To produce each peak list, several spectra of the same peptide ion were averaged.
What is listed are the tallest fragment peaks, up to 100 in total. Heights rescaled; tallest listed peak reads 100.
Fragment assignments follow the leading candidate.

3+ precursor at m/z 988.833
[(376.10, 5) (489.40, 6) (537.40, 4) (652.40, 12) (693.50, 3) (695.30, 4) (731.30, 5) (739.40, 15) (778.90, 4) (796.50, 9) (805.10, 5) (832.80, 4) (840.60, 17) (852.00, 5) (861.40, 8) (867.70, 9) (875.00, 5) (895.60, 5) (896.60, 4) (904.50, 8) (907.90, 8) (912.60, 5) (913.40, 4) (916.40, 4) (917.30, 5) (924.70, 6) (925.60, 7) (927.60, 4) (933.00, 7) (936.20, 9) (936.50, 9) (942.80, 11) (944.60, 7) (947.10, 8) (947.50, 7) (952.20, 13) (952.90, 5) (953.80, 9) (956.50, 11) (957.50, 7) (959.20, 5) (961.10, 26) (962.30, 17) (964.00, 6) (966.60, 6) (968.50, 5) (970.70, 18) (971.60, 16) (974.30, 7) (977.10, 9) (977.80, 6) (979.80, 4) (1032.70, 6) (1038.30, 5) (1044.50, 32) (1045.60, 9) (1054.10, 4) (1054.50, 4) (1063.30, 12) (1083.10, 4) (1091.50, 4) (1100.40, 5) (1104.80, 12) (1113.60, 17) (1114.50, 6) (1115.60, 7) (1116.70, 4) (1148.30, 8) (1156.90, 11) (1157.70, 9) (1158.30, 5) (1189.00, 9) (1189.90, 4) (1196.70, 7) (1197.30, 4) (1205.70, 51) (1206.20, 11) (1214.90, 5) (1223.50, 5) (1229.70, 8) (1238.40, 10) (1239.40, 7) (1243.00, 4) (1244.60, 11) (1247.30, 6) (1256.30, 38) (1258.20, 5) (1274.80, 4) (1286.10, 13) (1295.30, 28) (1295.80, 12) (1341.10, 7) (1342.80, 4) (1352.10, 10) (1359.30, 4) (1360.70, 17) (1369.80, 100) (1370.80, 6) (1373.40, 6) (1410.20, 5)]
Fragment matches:
489.40,y4
739.40,y6
1044.50,y9
1115.60,y10
1244.60,y11
1256.30,y23++
1369.80,y26++
796.50,b16++
925.60,b18++
961.10,b19++
1063.30,b21++
1113.60,b22++
1295.30,b25++
1352.10,b26++
1360.70,y26-H2O++
537.40,b6-H2O
952.20,b19-H2O++
1104.80,b22-H2O++
1286.10,b25-H2O++
652.40,b7 or y5
1148.30,b23-H2O++ or y21-H2O++
1156.90,y21++ or b23++
1205.70,b12 or y22++
1045.60,y9 iso1
1116.70,y10 iso1
Interpretation: IIGGLTPITTTHSDALEEAGFTSYINDK, 99%
Formula: C131H206N32O46; Monoisotopic mass: 2963.4764 Da; Bonds covered: 11 of 27; Protein's organism: Schizosaccharomyces pombe

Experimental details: Sample origin: Schizosaccharomyces pombe. Spectra were acquired by CID fragmentation. Low-resolution MS/MS; allow 0.5 m/z on fragment masses.